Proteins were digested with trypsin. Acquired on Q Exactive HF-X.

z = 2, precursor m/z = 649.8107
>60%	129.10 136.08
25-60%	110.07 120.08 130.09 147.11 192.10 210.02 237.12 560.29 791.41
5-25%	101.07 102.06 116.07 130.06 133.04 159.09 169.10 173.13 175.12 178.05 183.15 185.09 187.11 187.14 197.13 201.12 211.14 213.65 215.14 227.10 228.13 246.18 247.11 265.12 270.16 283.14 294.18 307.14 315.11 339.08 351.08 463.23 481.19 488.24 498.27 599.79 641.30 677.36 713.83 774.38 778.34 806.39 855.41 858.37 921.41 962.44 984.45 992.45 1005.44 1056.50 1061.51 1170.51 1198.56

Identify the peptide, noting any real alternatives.
KGEEGWNGFFK
P(correct): 99%
Alternatives: none in contention

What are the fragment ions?
147.11 is y1, 294.18 is y2, 498.27 is y4, 855.41 is y7, 984.45 is y8, 1170.51 is y10, 858.37 is b8, 1005.44 is b9, 129.10 is y1-18, 130.09 is y1-17, 169.10 is b2-17, 641.30 is precursor-17(2+), 102.06 is imm E, 120.08 is imm F, 159.09 is imm W

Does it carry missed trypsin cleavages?
Yes, 1: after K1.

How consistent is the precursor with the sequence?
Theoretical m/z = 649.8118, thus error = -1.8 ppm.

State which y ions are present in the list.
y1, y2, y4, y7, y8 and y10.

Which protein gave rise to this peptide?
Uncharacterized protein (DPMN_000469, A0A9D4MFE8, Dreissena polymorpha), residues 184 to 194 (shared; other genes: 1).